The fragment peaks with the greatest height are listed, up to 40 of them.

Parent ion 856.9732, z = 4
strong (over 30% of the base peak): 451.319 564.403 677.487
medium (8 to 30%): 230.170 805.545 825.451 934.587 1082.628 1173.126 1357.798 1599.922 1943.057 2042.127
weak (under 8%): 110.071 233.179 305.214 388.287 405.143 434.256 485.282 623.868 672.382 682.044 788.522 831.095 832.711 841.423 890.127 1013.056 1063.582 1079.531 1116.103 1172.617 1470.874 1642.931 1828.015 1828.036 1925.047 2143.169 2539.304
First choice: EK[TMTpro]SEFK[TMTpro]LELDDVTSNM[Oxidation]EQIIK[TMTpro] (prob. 0.99)
Modified residues: a TMTpro tag on K2, a TMTpro tag on K6, oxidation on M16 and a TMTpro tag on K21
Formula: C132[13C]21H253N29[15N]6O49S
Calculated mass: 3423.8629 Da
Precursor error: +0.2 ppm
Matched intensity: 74%
Bond coverage: 13 of 20
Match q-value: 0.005
Measured neutral mass: 3423.864 Da
Order not shown by the fragments: E1-K6, L9-D10, S14-N15
Peak labels: y1 = 451.319, y2 = 564.403, y3 = 677.487, y4 = 805.545, y5 = 934.587, b6 = 1357.798, b7 = 1470.874, b8 = 1599.922, b10 = 1828.036, b11 = 1943.057, b12 = 2042.127, b13 = 2143.169, b15(2+) = 1172.617, b16(3+) = 831.095, y4-17 = 788.522, b11-18 = 1925.047, b12-17(2+) = 1013.056, b13-17(2+) = 1063.582, internal M[Oxidation]EQ = 405.143, cleaved tag = 305.214

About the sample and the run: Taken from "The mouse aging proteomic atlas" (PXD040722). The specimen is from Mus musculus. Conditions of this sample: strain: C57BL/6J; genotype: wild type; mixed in run: ages 6, 15, 24 and 30 months. Proteins were cut into peptides with trypsin. Source instrument: Orbitrap Fusion Lumos.